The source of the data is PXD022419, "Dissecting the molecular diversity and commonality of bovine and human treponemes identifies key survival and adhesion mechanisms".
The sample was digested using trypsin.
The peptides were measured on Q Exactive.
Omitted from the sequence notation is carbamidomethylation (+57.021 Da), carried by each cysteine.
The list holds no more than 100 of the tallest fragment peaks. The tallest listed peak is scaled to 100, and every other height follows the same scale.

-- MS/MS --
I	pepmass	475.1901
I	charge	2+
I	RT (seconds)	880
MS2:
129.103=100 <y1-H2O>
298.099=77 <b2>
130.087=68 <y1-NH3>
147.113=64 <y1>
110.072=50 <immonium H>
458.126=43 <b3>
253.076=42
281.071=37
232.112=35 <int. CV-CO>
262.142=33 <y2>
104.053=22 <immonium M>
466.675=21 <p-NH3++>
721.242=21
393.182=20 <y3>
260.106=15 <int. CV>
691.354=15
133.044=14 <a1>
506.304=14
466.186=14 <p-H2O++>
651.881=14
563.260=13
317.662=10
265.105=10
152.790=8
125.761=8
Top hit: CHCVMDK
Chance of being right: 0.99
Modified residues: only the fixed ones | Molecular formula: C36H60N12O12S3 | Mass error: +4.3 ppm | Intensity explained: 75% | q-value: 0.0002 | Protein match: ABC transporter ATP-binding protein (FUT82_05580, A0AAE6ISN8) | Location: 298-304 | Stretches of unproven order: C1-H2